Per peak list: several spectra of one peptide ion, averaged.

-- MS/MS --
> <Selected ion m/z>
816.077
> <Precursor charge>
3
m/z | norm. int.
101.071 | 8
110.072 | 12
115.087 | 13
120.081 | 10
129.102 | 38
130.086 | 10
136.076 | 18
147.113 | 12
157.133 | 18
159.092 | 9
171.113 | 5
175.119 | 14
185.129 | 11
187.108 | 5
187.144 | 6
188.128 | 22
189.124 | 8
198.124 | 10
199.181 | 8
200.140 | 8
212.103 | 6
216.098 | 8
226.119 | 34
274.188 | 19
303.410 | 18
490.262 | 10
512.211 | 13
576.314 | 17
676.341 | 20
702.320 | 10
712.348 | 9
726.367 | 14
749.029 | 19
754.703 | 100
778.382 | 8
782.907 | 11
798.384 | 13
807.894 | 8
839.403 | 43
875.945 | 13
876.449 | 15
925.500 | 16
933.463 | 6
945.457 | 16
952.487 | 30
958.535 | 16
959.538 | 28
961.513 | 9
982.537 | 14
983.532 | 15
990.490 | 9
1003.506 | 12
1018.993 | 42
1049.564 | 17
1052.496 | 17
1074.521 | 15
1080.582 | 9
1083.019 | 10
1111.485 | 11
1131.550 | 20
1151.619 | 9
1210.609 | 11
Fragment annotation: y1 at 175.119 | y2 at 274.188 | y4 at 490.262 | y5 at 676.341 | y6 at 839.403 | y7 at 952.487 | y8 at 1080.582 | y9 at 1151.619 | y9++ at 576.314 | y12++ at 726.367 | y13++ at 782.907 | y14++ at 875.945 | y15++ at 933.463 | y16++ at 990.490 | y17++ at 1018.993 | y18++ at 1083.019 | y19++ at 1131.550 | y19+++ at 754.703 | y20+++ at 778.382 | b2 at 185.129 | y18-NH3++ at 1074.521 | a2 at 157.133 | PQGND internal at 512.211 | Imm-Q at 101.071 | Imm-Y at 136.076 | Imm-W at 159.092 | y14++ iso1 at 876.449
Possible peptides:
  LAPQGNDWLNADAKIYWSEVR - 99%
Modifications: none; Molecular formula: C111H164N30O33; Monoisotopic mass: 2445.2077 Da; Bonds covered: 17 of 20; Order not shown by the fragments: N10-D12, S18-E19

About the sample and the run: The analysed material came from Escherichia coli. The fragments were produced by HCD.